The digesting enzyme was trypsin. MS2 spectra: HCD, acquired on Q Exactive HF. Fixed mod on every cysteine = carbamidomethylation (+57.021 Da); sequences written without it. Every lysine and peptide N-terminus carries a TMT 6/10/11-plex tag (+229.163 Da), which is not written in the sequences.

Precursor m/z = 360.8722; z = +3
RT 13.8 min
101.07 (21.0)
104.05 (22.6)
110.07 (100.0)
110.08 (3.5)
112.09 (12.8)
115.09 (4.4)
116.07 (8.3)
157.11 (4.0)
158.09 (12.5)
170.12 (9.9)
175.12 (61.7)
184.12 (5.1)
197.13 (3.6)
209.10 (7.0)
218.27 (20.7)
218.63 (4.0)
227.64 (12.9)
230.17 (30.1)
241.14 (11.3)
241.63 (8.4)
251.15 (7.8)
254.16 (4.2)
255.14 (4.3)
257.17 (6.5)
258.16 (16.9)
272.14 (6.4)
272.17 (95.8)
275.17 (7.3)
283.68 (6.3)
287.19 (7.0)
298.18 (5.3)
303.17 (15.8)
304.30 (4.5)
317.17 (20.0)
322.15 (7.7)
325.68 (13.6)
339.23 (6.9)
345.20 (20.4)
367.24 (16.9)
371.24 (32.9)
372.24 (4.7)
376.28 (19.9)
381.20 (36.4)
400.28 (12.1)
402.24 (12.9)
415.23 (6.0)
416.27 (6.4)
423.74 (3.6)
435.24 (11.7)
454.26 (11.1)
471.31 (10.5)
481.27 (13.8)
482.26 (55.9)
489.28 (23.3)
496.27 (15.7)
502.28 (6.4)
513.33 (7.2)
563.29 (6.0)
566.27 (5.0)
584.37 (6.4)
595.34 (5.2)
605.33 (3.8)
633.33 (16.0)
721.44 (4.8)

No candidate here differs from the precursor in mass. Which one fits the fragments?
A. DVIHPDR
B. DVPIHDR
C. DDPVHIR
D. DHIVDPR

Answer D: DHIVDPR. Matched b and y ions stand at 2 for A, 2 for B, 2 for C and 7 for D.

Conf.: very likely
Peak assignments: 175.12 [y1]; 272.17 [y2]; 345.20 [b1]; 482.26 [b2]; 241.63 [b2++]; 595.34 [b3]; 298.18 [b3++]; 157.11 [y1-H2O]; 158.09 [y1-NH3]; 254.16 [y2-H2O]; 255.14 [y2-NH3]; 454.26 [a2]; 110.07 [H immonium]; 112.09 [R-NH3 immonium]; 230.17 [cleaved tag]